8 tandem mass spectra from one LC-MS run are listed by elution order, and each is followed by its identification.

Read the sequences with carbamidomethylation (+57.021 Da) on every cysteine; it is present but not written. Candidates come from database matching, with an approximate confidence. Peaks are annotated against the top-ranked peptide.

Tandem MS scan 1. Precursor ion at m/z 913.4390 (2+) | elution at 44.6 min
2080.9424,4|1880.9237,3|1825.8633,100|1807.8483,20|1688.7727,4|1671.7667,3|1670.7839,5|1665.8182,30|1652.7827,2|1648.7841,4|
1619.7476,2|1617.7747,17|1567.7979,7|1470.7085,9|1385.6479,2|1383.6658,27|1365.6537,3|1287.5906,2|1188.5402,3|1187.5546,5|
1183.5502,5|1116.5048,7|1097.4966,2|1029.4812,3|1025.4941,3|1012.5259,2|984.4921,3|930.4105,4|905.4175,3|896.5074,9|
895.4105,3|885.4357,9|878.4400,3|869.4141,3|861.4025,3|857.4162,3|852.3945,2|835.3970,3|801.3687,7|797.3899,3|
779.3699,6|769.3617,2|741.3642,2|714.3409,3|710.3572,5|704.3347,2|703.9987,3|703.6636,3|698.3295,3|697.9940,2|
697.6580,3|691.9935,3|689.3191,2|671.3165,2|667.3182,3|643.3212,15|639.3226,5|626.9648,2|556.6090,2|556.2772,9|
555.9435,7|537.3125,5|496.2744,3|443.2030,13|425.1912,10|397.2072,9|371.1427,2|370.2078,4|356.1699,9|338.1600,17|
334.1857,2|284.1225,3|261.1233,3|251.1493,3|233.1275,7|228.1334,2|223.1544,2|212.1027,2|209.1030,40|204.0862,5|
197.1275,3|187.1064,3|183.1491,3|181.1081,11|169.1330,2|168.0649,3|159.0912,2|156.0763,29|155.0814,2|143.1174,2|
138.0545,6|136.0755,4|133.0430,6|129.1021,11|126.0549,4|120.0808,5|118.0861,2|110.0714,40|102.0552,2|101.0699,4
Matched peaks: 156.0763: y1 +H; 370.2078: y3 +TL; 556.2772: y5 +GE; 714.3409: y7 +AS; 801.3687: y8 +S; 930.4105: y9 +E; 1029.4812: y10 +V; 1116.5048: y11 +S; 1187.5546: y12 +A; 1383.6658: y14 +PV; 1470.7085: y15 +S; 1617.7747: y16 +F; 209.1030: b2 +HA; 356.1699: b3 +F; 443.2030: b4 +S; 639.3226: b6 +PV; 710.3572: b7 +A; 797.3899: b8 +S; 1025.4941: b10 +VE; 779.3699: b16 2+; 1670.7839: b17 +L; 251.1493: y2-H2O; 1365.6537: y14-H2O; 338.1600: b3-H2O; 425.1912: b4-H2O; 878.4400: b9-H2O; 1652.7827: b17-H2O; 181.1081: a2; 1825.8633: parent; 169.1330: int. PV-CO; 187.1064: int. SV; 197.1275: int. PV; 102.0552: immonium E; 110.0714: immonium H; 120.0808: immonium F
Likeliest peptide: HAFSPVASVESASGETLH [almost certain, 99%]
Formula: C79H120N22O28 | Calculated monoisotopic mass: 1824.8642 Da | Precursor mass error: -0.4 ppm | Bonds covered: 13 of 17 | Protein match: Alpha-2-HS-glycoprotein (Ahsg, P29699) | Measured neutral mass: 1824.863 Da | Order not shown by the fragments: H1-A2, P5-V6, A12-S13, G14-E15

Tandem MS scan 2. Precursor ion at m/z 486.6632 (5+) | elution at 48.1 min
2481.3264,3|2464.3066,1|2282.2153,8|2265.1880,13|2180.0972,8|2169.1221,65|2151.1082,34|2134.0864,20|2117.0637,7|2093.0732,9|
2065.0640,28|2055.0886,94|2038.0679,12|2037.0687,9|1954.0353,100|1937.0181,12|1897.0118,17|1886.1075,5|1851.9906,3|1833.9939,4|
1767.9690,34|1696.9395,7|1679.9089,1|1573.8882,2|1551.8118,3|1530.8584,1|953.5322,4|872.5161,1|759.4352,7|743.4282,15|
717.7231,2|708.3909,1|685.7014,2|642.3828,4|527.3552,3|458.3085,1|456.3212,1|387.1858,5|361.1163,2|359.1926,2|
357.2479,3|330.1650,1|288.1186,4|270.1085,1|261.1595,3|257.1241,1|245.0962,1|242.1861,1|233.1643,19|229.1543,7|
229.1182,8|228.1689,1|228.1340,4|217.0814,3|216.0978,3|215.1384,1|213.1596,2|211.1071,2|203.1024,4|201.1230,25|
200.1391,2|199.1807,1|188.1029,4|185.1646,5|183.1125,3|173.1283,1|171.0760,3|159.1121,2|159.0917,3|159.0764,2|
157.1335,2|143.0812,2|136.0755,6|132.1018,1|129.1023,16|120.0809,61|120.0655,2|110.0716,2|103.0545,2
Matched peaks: 120.0655: y1 +T; 1696.9395: y13; 1767.9690: y14 +A; 1897.0118: y15 +E; 1954.0353: y16 +G; 2055.0886: y17 +T; 685.7014: y17 3+; 2169.1221: y18 +N; 2282.2153: y19 +L; 261.1595: b2 +FL; 215.1384: y2-H2O; 1551.8118: y12-NH3; 1679.9089: y13-NH3; 1937.0181: y16-NH3; 2037.0687: y17-H2O; 2038.0679: y17-NH3; 2151.1082: y18-H2O; 2265.1880: y19-NH3; 2093.0732: b17-NH3; 2180.0972: b18-NH3; 233.1643: a2; 159.0764: int. TG; 173.1283: int. SL-CO; 183.1125: int. SL-H2O; 188.1029: int. NT-CO; 200.1391: int. AK; 201.1230: int. SL; 216.0978: int. NT; 228.1340: int. LN; 270.1085: int. TGE-H2O; 288.1186: int. TGE; 120.0809: immonium F; 136.0755: immonium Y; 159.0917: immonium W
Likeliest peptide: FLNTGEAKNFARWRYRVSLT [highly likely, 90%]
Formula: C111H169N33O29 | Calculated monoisotopic mass: 2428.2764 Da | Precursor mass error: +1.3 ppm | Bonds covered: 8 of 19 | Protein match: Inactive pancreatic lipase-related protein 1 (Pnliprp1, Q5BKQ4) | Measured neutral mass: 2428.280 Da | Order not shown by the fragments: K8-L19

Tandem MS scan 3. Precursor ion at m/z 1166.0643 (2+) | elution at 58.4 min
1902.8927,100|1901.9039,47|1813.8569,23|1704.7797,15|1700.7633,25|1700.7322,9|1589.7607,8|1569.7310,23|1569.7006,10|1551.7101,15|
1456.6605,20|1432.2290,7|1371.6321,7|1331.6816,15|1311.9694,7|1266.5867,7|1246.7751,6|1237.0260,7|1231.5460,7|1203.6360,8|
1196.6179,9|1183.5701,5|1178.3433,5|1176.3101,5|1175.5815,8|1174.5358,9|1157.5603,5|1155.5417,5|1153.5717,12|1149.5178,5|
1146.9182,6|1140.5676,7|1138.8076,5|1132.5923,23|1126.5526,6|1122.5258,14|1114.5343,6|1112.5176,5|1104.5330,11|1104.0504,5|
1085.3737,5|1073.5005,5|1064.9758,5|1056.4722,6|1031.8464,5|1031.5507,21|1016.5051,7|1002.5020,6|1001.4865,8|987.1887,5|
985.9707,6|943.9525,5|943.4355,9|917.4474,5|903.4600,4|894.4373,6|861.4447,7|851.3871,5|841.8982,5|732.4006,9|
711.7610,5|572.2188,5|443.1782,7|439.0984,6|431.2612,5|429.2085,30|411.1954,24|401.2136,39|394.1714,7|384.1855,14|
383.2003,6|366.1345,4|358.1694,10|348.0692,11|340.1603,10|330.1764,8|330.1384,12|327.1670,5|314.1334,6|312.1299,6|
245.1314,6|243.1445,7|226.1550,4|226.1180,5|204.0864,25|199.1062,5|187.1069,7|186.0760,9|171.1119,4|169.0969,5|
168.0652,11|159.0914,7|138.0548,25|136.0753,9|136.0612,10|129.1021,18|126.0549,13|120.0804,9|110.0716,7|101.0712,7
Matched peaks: 732.4006: y6; 861.4447: y7 +E; 1031.5507: y9 +GL; 1132.5923: y10 +T; 1203.6360: y11 +A; 1331.6816: y12 +Q; 1589.7607: y14 +EE; 1704.7797: y15 +D; 1902.8927: y17 +PT; 1001.4865: y18 2+ +V; 330.1384: b5; 429.2085: b6 +V; 1064.9758: b21 2+; 894.4373: y16-H2O 2+; 943.4355: y17-NH3 2+; 312.1299: b5-H2O; 411.1954: b6-H2O; 1056.4722: b21-NH3 2+; 1112.5176: b22-H2O 2+; 401.2136: a6; 1157.5603: parent-NH3 2+; 314.1334: int. PTD; 358.1694: int. QATG; 572.2188: int. PTDEE; 101.0712: immonium Q
Likeliest peptide: ASGGGVPTDEEQATGLEREIMIA [almost certain, 99%]
Formula: C96H159N27O38S | Calculated monoisotopic mass: 2330.1060 Da | Precursor mass error: +3.4 ppm | Bonds covered: 11 of 22 | Measured neutral mass: 2330.114 Da | Order not shown by the fragments: A1-G5, P7-T8, G15-L16, R18-M21, I22-A23

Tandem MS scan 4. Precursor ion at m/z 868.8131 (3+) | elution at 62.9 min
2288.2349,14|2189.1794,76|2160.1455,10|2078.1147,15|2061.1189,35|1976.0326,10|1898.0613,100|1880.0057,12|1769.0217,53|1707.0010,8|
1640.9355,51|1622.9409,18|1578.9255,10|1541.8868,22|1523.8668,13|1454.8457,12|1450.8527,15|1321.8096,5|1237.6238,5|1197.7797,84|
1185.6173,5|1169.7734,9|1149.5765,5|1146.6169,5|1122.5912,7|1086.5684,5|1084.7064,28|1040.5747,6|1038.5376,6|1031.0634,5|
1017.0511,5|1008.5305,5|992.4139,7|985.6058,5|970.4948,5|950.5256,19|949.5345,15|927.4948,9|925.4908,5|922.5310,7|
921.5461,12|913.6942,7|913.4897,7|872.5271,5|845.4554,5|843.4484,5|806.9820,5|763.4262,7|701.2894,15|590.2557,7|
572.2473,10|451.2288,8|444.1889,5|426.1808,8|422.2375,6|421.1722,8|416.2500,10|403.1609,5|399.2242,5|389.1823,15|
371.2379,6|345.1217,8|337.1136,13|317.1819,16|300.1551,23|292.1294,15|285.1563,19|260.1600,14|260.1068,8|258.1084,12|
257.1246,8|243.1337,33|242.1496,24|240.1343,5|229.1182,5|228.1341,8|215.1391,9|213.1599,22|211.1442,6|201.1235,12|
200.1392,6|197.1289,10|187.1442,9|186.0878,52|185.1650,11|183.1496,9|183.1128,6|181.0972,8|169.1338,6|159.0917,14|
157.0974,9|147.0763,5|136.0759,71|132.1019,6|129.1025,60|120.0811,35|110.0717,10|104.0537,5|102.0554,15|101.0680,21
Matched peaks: 132.1019: y1 +L; 260.1600: y2 +Q; 317.1819: y3 +G; 416.2500: y4 +V; 213.1599: b2 +VL; 985.6058: b8; 1197.7797: b10 +VL; 1454.8457: b12 +PC; 1541.8868: b13 +S; 1640.9355: b14 +V; 1769.0217: b15 +Q; 1898.0613: b16 +E; 949.5345: b16 2+; 2061.1189: b17 +Y; 1031.0634: b17 2+; 2189.1794: b18 +Q; 2288.2349: b19 +V; 242.1496: y2-H2O; 243.1337: y2-NH3; 300.1551: y3-NH3; 399.2242: y4-NH3; 1523.8668: b13-H2O; 1622.9409: b14-H2O; 1086.5684: b18-NH3 2+; 185.1650: a2; 1169.7734: a10; 129.1025: int. VG-CO; 157.0974: int. VG; 183.1496: int. LP-CO; 186.0878: int. GQ; 200.1392: int. VQ-CO; 211.1442: int. LP; 228.1341: int. VQ; 258.1084: int. QE; 285.1563: int. QVG; 292.1294: int. YQ; 345.1217: int. PCS; 403.1609: int. QEY-H2O; 421.1722: int. QEY; 444.1889: int. PCSV; 572.2473: int. PCSVQ; 701.2894: int. PCSVQE; 102.0554: immonium E; 120.0811: immonium F; 136.0759: immonium Y
Likeliest peptide: VLIKEFRVVLPCSVQEYQVGQL [almost certain, 99%]
Formula: C119H194N30O33S | Calculated monoisotopic mass: 2603.4145 Da | Precursor mass error: +1.1 ppm | Bonds covered: 13 of 21 | Protein match: Phosphatidylinositol transfer protein beta isoform (Pitpnb, P53811) | Measured neutral mass: 2603.417 Da | Order not shown by the fragments: V1-L2, I3-V8, V9-L10, P11-C12

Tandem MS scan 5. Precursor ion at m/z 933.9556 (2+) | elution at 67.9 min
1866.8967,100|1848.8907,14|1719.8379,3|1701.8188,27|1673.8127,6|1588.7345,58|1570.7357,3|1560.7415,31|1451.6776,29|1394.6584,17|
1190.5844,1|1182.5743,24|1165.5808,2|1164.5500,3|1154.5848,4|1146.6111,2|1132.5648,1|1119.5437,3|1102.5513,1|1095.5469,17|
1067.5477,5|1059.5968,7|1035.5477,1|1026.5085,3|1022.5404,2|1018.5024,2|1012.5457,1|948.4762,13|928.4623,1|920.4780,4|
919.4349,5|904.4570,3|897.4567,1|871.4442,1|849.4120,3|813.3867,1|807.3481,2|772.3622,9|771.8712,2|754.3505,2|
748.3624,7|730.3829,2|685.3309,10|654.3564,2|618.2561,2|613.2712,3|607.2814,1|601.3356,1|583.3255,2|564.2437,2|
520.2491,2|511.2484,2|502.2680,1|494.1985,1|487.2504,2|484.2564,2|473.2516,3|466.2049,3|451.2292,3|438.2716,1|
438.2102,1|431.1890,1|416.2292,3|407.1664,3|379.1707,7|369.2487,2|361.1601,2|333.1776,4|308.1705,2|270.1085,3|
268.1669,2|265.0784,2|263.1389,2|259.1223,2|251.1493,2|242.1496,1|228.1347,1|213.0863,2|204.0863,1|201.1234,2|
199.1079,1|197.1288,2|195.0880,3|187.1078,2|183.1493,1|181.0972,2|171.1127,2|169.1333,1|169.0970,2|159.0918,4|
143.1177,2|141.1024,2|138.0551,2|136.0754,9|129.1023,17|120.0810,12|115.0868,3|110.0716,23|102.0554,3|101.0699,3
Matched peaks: 416.2292: y3 +HLF; 473.2516: y4 +G; 685.3309: y6 +PD; 772.3622: y7 +S; 919.4349: y8 +F; 1018.5024: y9 +V; 1119.5437: y10 +T; 730.3829: y13 2+ +RAI; 564.2437: b4; 748.3624: b6 +AI; 849.4120: b7 +T; 948.4762: b8 +V; 1095.5469: b9 +F; 1182.5743: b10 +S; 1394.6584: b12 +PD; 1451.6776: b13 +G; 1588.7345: b14 +H; 1701.8188: b15 +L; 754.3505: y7-H2O; 1719.8379: y15-H2O; 618.2561: b5-NH3; 1570.7357: b14-H2O; 102.0554: a1; 920.4780: a8; 1067.5477: a9; 1154.5848: a10; 1560.7415: a14; 1866.8967: parent; 195.0880: int. GH; 201.1234: int. TV; 213.0863: int. PD; 251.1493: int. HL; 270.1085: int. PDG; 308.1705: int. GHL; 407.1664: int. PDGH; 520.2491: int. PDGHL; 110.0716: immonium H; 120.0810: immonium F; 136.0754: immonium Y
Likeliest peptide: [+42.0106]-SYDRAITVFSPDGHLF [almost certain, 99%]
Formula: C86H123N21O26 | Calculated monoisotopic mass: 1865.8948 Da | Precursor mass error: +1.0 ppm | Bonds covered: 11 of 15 | Protein match: Proteasome subunit alpha type-7 (Psma7, Q9Z2U0) | Measured neutral mass: 1865.897 Da | Order not shown by the fragments: S1-D3, A5-I6, P11-D12

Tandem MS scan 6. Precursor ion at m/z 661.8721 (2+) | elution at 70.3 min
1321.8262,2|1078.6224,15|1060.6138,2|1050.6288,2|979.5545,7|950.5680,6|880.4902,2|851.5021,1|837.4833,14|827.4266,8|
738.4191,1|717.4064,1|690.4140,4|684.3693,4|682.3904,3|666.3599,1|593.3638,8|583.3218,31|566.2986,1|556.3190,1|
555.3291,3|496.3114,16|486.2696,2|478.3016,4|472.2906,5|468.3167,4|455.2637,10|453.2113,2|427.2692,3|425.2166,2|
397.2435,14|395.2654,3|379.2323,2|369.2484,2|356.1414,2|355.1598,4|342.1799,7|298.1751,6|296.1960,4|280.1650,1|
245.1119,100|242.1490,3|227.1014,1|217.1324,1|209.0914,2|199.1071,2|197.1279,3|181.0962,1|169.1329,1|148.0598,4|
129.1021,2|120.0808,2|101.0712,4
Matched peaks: 148.0598: y1 +E; 245.1119: y2 +P; 827.4266: y7; 199.1071: b2 +TP; 298.1751: b3 +V; 397.2435: b4 +V; 496.3114: b5 +V; 593.3638: b6 +P; 690.4140: b7 +P; 837.4833: b8 +F; 950.5680: b9 +L; 1078.6224: b10 +Q; 227.1014: y2-H2O; 355.1598: y3-H2O; 356.1414: y3-NH3; 181.0962: b2-H2O; 280.1650: b3-H2O; 379.2323: b4-H2O; 478.3016: b5-H2O; 1060.6138: b10-H2O; 369.2484: a4; 468.3167: a5; 1050.6288: a10; 169.1329: int. PV-CO; 197.1279: int. PV; 242.1490: int. LQ; 296.1960: int. PVV; 342.1799: int. PPF; 395.2654: int. PVVV; 455.2637: int. PPFL; 486.2696: int. PFLQ; 583.3218: int. PPFLQ; 101.0712: immonium Q; 120.0808: immonium F
Likeliest peptide: TPVVVPPFLQPE [almost certain, 99%]
Formula: C64H99N13O17 | Calculated monoisotopic mass: 1321.7282 Da | Precursor mass error: +1.1 ppm | Bonds covered: 10 of 11 | Protein match: Beta-casein (CSN2, P02666) | Measured neutral mass: 1321.730 Da | Order not shown by the fragments: T1-P2

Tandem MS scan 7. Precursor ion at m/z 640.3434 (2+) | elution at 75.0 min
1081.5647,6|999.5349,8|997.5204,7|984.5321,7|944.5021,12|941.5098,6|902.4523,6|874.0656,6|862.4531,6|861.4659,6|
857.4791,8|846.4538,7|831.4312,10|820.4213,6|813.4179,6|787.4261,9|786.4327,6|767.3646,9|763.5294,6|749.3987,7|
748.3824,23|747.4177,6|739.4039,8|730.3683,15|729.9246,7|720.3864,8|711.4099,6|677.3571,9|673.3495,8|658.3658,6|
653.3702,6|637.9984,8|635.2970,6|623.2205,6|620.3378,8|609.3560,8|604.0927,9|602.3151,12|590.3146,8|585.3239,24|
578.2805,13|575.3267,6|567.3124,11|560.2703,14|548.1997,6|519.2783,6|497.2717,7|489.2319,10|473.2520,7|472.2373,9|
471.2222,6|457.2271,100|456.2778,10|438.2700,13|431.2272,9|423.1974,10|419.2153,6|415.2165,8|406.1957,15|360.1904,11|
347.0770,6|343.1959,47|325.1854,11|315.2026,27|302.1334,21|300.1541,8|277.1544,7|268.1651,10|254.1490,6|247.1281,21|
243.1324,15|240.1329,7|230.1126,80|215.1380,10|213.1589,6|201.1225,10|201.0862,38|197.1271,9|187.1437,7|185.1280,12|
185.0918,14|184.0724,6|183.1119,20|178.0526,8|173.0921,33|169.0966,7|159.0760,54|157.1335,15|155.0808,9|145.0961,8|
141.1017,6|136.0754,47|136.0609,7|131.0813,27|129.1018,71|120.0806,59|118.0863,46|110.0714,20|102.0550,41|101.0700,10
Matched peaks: 118.0863: y1 +V; 247.1281: y2 +E; 419.2153: y4 +TA; 159.0760: b2 +SA; 230.1126: b3 +A; 343.1959: b4 +I; 456.2778: b5 +L; 585.3239: b6 +E; 748.3824: b7 +Y; 861.4659: b8 +L; 300.1541: y3-H2O; 677.3571: y6-H2O; 325.1854: b4-H2O; 438.2700: b5-H2O; 567.3124: b6-H2O; 730.3683: b7-H2O; 944.5021: b9-H2O; 131.0813: a2; 315.2026: a4; 720.3864: a7; 302.1334: int. TAE; 406.1957: int. LEY; 415.2165: int. LTAE; 519.2783: int. ILEY; 102.0550: immonium E; 136.0754: immonium Y
Likeliest peptide: SAAILEYLTAEV [almost certain, 99%]
Formula: C58H94N12O20 | Calculated monoisotopic mass: 1278.6707 Da | Precursor mass error: +1.2 ppm | Bonds covered: 9 of 11 | Measured neutral mass: 1278.672 Da | Order not shown by the fragments: S1-A2, T9-A10

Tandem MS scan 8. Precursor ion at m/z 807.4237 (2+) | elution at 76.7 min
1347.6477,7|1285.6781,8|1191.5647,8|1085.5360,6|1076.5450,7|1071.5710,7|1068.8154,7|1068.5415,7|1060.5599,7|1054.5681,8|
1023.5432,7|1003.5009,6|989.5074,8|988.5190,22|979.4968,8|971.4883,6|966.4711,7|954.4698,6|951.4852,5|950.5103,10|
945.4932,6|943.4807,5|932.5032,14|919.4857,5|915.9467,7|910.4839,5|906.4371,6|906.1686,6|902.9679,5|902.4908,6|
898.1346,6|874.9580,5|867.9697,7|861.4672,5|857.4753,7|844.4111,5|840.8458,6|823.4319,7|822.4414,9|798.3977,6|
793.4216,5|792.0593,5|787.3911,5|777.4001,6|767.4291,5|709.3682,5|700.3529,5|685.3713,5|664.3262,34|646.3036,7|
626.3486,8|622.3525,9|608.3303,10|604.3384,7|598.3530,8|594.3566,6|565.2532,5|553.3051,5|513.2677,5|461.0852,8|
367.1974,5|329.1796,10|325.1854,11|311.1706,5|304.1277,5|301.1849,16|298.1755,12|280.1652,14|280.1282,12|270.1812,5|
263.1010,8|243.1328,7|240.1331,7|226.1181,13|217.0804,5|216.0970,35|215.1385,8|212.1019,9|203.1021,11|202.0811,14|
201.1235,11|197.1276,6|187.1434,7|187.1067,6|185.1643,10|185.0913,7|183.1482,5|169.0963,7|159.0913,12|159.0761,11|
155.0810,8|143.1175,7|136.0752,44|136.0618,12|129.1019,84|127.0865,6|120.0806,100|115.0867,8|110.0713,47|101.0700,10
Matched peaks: 280.1282: y2 +NF; 664.3262: y6; 777.4001: y7 +L; 988.5190: y9 +PN; 1285.6781: y12 +PSL; 159.0761: b2 +SA; 216.0970: b3 +G; 329.1796: b4 +L; 513.2677: b6 +PS; 626.3486: b7 +L; 263.1010: y2-NH3; 971.4883: y9-NH3; 311.1706: b4-H2O; 608.3303: b7-H2O; 932.5032: b10-H2O; 301.1849: a4; 598.3530: a7; 280.1652: int. LPS-H2O; 298.1755: int. LPS; 325.1854: int. LPN; 622.3525: int. PSLPNL; 120.0806: immonium F
Likeliest peptide: SAGLPSLPNLPSLSNF [highly likely, 90%]
Formula: C73H116N18O23 | Calculated monoisotopic mass: 1612.8461 Da | Precursor mass error: -8.2 ppm | Bonds covered: 8 of 15 | Protein match: Golgi reassembly-stacking protein 2 (Gorasp2, Q99JX3) | Measured neutral mass: 1612.833 Da | Order not shown by the fragments: S1-A2, P5-S6, P8-N9, P11-S14, N15-F16

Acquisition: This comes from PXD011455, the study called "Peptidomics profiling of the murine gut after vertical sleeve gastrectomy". The sample comes from Mus musculus. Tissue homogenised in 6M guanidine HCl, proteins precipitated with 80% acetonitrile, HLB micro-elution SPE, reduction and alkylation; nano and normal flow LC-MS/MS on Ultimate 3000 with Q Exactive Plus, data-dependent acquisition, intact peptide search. Sample conditions: extract: 80% acetonitrile supernatant, HLB solid phase extraction, reduced and alkylated peptides. Data were acquired on peptides that had not been treated with a protease.